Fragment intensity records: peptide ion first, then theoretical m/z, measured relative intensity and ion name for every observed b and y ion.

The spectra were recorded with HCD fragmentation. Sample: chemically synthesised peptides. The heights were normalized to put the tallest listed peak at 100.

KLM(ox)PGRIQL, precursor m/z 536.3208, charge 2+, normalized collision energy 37
peak 132.1019 I=5 y1
peak 242.1863 I=7 b2
peak 260.1605 I=1 y2
peak 342.2136 I=3 y6++
peak 350.2021 I=2 b6++
peak 389.2217 I=5 b3
peak 415.7313 I=1 y7++
peak 470.7735 I=1 b8++
peak 586.3671 I=5 y5
peak 683.4199 I=100 y6
peak 830.4553 I=23 y7
peak 943.5394 I=12 y8

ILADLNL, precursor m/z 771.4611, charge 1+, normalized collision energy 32
peak 227.1754 I=70 b2
peak 246.1448 I=26 y2
peak 298.2125 I=16 b3
peak 359.2289 I=7 y3
peak 413.2395 I=100 b4
peak 474.2558 I=3 y4
peak 526.3235 I=14 b5
peak 545.2930 I=2 y5
peak 640.3665 I=11 b6
peak 658.3770 I=3 y6

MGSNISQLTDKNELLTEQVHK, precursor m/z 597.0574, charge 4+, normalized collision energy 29
peak 147.1128 I=19 y1
peak 189.0692 I=26 b2
peak 276.1013 I=9 b3
peak 284.1717 I=28 y2
peak 320.6743 I=3 y5++
peak 371.1981 I=22 y6++
peak 383.2401 I=9 y3
peak 390.1442 I=9 b4
peak 427.7402 I=12 y7++
peak 484.2822 I=9 y8++
peak 503.2282 I=17 b5
peak 511.2987 I=14 y4
peak 518.9423 I=5 y13+++
peak 556.6370 I=2 y14+++
peak 588.2899 I=22 b11++
peak 590.2603 I=3 b6
peak 605.8250 I=2 y10++
peak 628.3338 I=26 y16+++
peak 640.3413 I=33 y5
peak 645.3113 I=9 b12++
peak 666.0285 I=5 y17+++
peak 669.8724 I=9 y11++
peak 704.0428 I=3 y18+++
peak 709.8326 I=28 b13++
peak 718.3188 I=7 b7
peak 727.3859 I=19 y12++
peak 733.0535 I=7 y19+++
peak 741.3890 I=100 y6
peak 747.0389 I=9 b20+++
peak 752.0607 I=31 y20+++
peak 766.3747 I=12 b14++
peak 777.9097 I=38 y13++
peak 831.4029 I=5 b8
peak 834.4518 I=31 y14++
peak 854.4730 I=57 y7
peak 873.4406 I=2 b16++
peak 898.4811 I=17 y15++
peak 941.9971 I=55 y16++
peak 967.5571 I=14 y8
peak 998.5391 I=3 y17++
peak 1055.5605 I=3 y18++
peak 1096.5997 I=5 y9
peak 1210.6426 I=3 y10

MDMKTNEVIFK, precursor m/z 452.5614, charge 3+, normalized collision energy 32
peak 147.1128 I=74 y1
peak 247.0747 I=24 b2
peak 294.1812 I=100 y2
peak 407.2653 I=39 y3
peak 489.7846 I=41 y8++
peak 506.3337 I=24 y4
peak 555.3048 I=21 y9++
peak 607.2578 I=3 b5
peak 612.8183 I=25 y10++
peak 635.3763 I=8 y5
peak 749.4192 I=25 y6
peak 850.4669 I=77 y7
peak 978.5618 I=25 y8

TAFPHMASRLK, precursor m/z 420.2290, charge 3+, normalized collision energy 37
peak 147.1128 I=3 y1
peak 173.0921 I=21 b2
peak 260.1969 I=3 y2
peak 416.2980 I=2 y3
peak 421.7369 I=63 y7++
peak 470.2633 I=21 y8++
peak 503.3300 I=10 y4
peak 574.3671 I=59 y5
peak 579.3160 I=2 y10++
peak 705.4076 I=100 y6
peak 842.4665 I=27 y7
peak 939.5193 I=11 y8

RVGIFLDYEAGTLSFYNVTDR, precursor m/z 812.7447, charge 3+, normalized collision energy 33
peak 175.1190 I=40 y1
peak 290.1459 I=6 y2
peak 391.1936 I=18 y3
peak 401.2345 I=6 b7++
peak 426.2823 I=12 b4
peak 482.7662 I=3 b8++
peak 490.2620 I=10 y4
peak 547.2875 I=13 b9++
peak 573.3508 I=17 b5
peak 582.8060 I=5 b10++
peak 604.3049 I=31 y5
peak 661.8406 I=4 b12++
peak 686.4348 I=16 b6
peak 761.8986 I=3 b14++
peak 767.3682 I=56 y6
peak 801.4617 I=78 b7
peak 914.4366 I=44 y7
peak 964.5251 I=30 b8
peak 1001.4687 I=100 y8
peak 1093.5676 I=42 b9
peak 1114.5527 I=25 y9
peak 1164.6047 I=23 b10
peak 1215.6005 I=11 y10
peak 1221.6262 I=14 b11
peak 1272.6219 I=16 y11
peak 1322.6740 I=12 b12
peak 1343.6591 I=6 y12

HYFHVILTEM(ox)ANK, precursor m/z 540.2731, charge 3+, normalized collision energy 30
peak 147.1128 I=11 y1
peak 261.1557 I=11 y2
peak 293.1320 I=79 b4++
peak 301.1295 I=15 b2
peak 332.1928 I=8 y3
peak 342.6663 I=86 b5++
peak 355.1629 I=1 y6++
peak 399.2083 I=37 b6++
peak 411.7049 I=2 y7++
peak 448.1979 I=21 b3
peak 455.7503 I=11 b7++
peak 479.2282 I=8 y4
peak 506.2742 I=3 b8++
peak 570.7955 I=6 b9++
peak 585.2568 I=100 b4
peak 608.2708 I=14 y5
peak 644.3132 I=6 b10++
peak 684.3253 I=43 b5
peak 709.3185 I=49 y6
peak 741.3765 I=6 y12++
peak 797.4093 I=14 b6
peak 822.4026 I=58 y7
peak 910.4934 I=2 b7
peak 935.4866 I=31 y8
peak 1034.5551 I=2 y9

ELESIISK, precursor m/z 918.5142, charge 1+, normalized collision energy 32
peak 147.1128 I=11 y1
peak 234.1448 I=57 y2
peak 243.1339 I=40 b2
peak 347.2289 I=100 y3
peak 372.1765 I=43 b3
peak 459.2086 I=70 b4
peak 460.3130 I=25 y4
peak 547.3450 I=46 y5
peak 572.2926 I=48 b5
peak 676.3876 I=17 y6
peak 685.3767 I=16 b6

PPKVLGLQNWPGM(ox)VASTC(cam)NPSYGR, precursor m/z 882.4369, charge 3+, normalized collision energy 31
peak 175.1190 I=12 y1
peak 195.1128 I=4 b2
peak 232.1404 I=18 y2
peak 323.2078 I=24 b3
peak 395.2037 I=10 y3
peak 422.2762 I=9 b4
peak 474.2873 I=9 b9++
peak 482.2358 I=5 y4
peak 535.3602 I=15 b5
peak 567.3269 I=8 b10++
peak 579.2885 I=60 y5
peak 592.3817 I=7 b6
peak 644.3641 I=5 b12++
peak 693.3315 I=24 y6
peak 705.4658 I=23 b7
peak 717.8818 I=9 b13++
peak 756.8322 I=28 y14++
peak 767.4160 I=3 b14++
peak 833.5244 I=16 b8
peak 849.8718 I=5 y15++
peak 853.3621 I=29 y7
peak 947.5673 I=52 b9
peak 954.4098 I=34 y8
peak 1041.4418 I=96 y9
peak 1112.4789 I=100 y10
peak 1133.6466 I=55 b10
peak 1211.5474 I=39 y11
peak 1358.5828 I=5 y12
peak 1415.6042 I=17 y13
peak 1512.6570 I=27 y14